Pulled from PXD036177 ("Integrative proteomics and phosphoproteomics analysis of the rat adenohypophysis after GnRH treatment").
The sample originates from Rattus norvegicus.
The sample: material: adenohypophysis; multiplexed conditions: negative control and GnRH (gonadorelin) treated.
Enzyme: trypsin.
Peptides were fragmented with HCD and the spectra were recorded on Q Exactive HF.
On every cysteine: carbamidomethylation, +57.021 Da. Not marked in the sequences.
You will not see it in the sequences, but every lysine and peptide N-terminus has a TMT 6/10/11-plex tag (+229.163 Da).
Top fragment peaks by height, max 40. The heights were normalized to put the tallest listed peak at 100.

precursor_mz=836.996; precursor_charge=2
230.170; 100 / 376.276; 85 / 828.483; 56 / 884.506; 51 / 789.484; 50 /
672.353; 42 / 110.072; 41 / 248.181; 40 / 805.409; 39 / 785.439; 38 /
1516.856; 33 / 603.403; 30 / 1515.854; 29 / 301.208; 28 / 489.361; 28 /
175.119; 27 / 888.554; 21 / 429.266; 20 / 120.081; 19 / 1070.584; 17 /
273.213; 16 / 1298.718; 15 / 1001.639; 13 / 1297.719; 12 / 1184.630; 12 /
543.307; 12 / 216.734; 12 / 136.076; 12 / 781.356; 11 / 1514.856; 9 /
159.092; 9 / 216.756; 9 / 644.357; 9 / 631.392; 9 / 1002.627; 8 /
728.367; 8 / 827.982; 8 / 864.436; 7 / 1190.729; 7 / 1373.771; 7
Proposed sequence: AQNELVWNIK (99%)
PTMs: only the fixed ones
Calculated mass: 1671.9714 Da
Bond coverage: 9 of 9
Taxon: Rattus norvegicus
Residues whose order the peaks leave open: none
Fragment ions: W immonium 159.092; cleaved tag 230.170; a1 273.213; b1 301.208; y1 376.276; b2 429.266; y2 489.361; b3 543.307; y3 603.403; a4 644.357; b4 672.353; b5 785.439; y4 789.484; p-H2O^2 827.982; p-NH3^2 828.483; b6 884.506; y5 888.554; y6 1001.639; b7 1070.584; b8 1184.630; b9 1297.719; b9 M+1 1298.718